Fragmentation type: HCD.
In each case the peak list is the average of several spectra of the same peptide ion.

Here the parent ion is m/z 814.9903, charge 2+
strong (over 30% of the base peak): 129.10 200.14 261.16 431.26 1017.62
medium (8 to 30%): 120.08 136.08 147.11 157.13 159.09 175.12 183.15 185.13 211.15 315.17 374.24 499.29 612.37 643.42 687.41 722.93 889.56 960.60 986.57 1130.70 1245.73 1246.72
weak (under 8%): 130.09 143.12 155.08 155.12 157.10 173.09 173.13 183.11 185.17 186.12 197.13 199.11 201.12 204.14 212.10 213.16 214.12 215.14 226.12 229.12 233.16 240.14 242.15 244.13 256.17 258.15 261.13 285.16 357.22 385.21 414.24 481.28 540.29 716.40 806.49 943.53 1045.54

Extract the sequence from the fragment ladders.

The neutral mass is 1627.966 Da for the 2+ precursor at m/z 814.9903.

Here is the y series, read from the C-terminus and starting from water plus a proton (19.018):
y1 147.11: +128.09 = K
y2 204.14: +57.03 = G
y3 261.16: +57.02 = G
y4 374.24: +113.08 = L/I
y5 431.26: +57.02 = G
y7 643.42: +212.16 = a gap (could be L/I + V, in either order)
y9 889.56: +246.14 = a gap (could be F + V, in either order)
y10 960.60: +71.04 = A
y11 1017.62: +57.02 = G
y12 1130.70: +113.08 = L/I
y13 1245.73: +115.03 = D
Taking the last y ion from MH+ leaves 383.24 = a stretch that the mass alone does not identify

b ions, from the N-terminus, starting at a proton (1.007):
b2 185.13: +184.12 = a gap (could be A + L/I, in either order)
b3 256.17: +71.04 = A
b5 499.29: +243.12 = a gap (could be D + K, or G + W, or R + S, in either order)
b6 612.37: +113.08 = L/I
b? 986.57: +374.20 = a stretch that the mass alone does not identify

Between the cleavages of b 256.17 and y 1245.73, by the precursor mass: 128.08 = K

These singly charged ions give only part of the sequence: [gap 184.12]AKDLGA[gap 246.14][gap 212.16]GLGGK. L is written for L/I.

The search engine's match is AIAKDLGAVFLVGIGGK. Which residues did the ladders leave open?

184.12 = AI (calculated 184.121)
246.14 = VF (calculated 246.137)
212.16 = LV (calculated 212.152)
The whole peptide comes to 1627.966 Da, against 1627.966 measured.

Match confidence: 99%
Explained peaks: 120.08 Imm-F; 129.10 y1-H2O; 130.09 y1-NH3; 147.11 y1; 157.10 int. VG; 157.13 a2; 185.13 b2; 185.17 int. LV-CO; 186.12 y2-H2O; 200.14 int. AK; 201.12 int. DL-CO; 204.14 y2; 213.16 int. LV; 229.12 int. DL; 242.15 int. LGA; 244.13 y3-NH3; 256.17 b3; 261.16 y3; 285.16 int. GIGG; 315.17 int. AKD; 357.22 y4-NH3; 374.24 y4; 414.24 y5-NH3; 431.26 y5; 481.28 b5-H2O; 499.29 b5; 612.37 b6; 643.42 y7; 687.41 y14(2+); 722.93 y15(2+); 806.49 precursor-NH3(2+); 889.56 y9; 960.60 y10; 986.57 b10; 1017.62 y11; 1130.70 y12; 1245.73 y13; 1246.72 y13 iso1